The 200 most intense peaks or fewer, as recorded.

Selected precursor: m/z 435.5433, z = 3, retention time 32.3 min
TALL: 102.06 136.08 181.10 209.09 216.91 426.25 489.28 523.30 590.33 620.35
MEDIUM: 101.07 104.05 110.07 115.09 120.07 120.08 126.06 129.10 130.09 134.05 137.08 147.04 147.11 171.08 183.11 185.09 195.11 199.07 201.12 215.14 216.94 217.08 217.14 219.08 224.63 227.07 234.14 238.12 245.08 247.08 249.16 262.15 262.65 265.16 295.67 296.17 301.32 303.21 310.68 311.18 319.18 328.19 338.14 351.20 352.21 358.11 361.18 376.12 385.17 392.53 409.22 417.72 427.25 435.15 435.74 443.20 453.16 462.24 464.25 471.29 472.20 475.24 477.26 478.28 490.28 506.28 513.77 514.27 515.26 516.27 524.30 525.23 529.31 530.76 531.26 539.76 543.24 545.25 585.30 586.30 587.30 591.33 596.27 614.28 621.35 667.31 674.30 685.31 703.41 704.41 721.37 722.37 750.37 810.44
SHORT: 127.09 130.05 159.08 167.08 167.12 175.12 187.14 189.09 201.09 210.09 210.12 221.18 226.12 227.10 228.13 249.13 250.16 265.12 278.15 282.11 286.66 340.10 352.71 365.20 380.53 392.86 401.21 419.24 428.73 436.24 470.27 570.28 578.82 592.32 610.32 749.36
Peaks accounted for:
147.11 y1 +K
303.21 y2 +R
489.28 y4 +GE
590.33 y5 +T
295.67 y5(2+)
703.41 y6 +I
417.72 y7(2+) +M
475.24 y8(2+) +D
539.76 y9(2+) +E
392.53 y10(3+) +P
227.10 b2 +EP
129.10 y1-H2O
130.09 y1-NH3
286.66 y5-H2O(2+)
530.76 y9-H2O(2+)
209.09 b2-H2O
338.14 b3-H2O
453.16 b4-H2O
102.06 a1
358.11 internal EDM-H2O
376.12 internal EDM
104.05 immonium M
210.09 b2-H2O+i
296.17 y5(2+)+i
392.86 y10(3+)+i
490.28 y4+i
531.26 y9-H2O(2+)+i
591.33 y5+i
Peptide: EPEDMITGERK, probability 99%
Modifications: none | Molecular formula: C53H89N15O21S | Calculated mass: 1303.6078 Da | Backbone bonds with an ion: 9 of 10 | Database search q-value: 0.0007 | Neutral mass: 1303.608 Da

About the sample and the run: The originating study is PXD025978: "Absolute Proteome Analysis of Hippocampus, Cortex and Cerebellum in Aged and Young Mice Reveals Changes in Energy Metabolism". The origin of the sample is Mus musculus. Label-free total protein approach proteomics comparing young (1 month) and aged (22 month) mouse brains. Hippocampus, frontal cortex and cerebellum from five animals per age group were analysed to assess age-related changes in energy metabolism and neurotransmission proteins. Conditions of this sample: strain: C57BL/10J; extract: SDS lysate, MED FASP LysC and trypsin digest. Cleavage enzyme: trypsin. Instrument: Q Exactive HF; fragmentation: HCD.